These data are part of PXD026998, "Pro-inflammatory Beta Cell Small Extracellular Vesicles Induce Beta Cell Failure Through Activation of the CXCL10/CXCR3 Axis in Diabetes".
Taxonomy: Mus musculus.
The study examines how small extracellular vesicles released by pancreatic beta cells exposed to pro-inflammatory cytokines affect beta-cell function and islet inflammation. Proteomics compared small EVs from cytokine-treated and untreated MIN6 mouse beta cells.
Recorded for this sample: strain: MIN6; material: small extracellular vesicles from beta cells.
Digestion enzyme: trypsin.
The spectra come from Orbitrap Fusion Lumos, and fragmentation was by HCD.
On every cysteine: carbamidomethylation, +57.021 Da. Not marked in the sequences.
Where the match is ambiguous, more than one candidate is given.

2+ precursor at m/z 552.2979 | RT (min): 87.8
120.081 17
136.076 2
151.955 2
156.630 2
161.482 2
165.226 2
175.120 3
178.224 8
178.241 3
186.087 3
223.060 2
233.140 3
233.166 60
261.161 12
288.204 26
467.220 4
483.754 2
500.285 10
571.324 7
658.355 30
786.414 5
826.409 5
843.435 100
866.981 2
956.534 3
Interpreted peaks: 175.120: y1, 288.204: y2, 500.285: y4, 571.324: y5, 658.355: y6, 786.414: y7, 843.435: y8, 261.161: b2, 826.409: y8-NH3, 233.166: a2, 186.087: internal GQ, 120.081: imm. F
Match: FIGQSAPDIR 99%
Chemical formula: C49H78N14O15; Calculated mass: 1102.5771 Da; Matched intensity: 88%; Backbone bonds with an ion: 7 of 9; Source protein: LOC72520 protein (LOC72520, Q811J2); Precursor neutral mass: 1102.581 Da; Peptide ends: one end was not made by the enzyme; Stretches of unproven order: F1-I2, P7-D8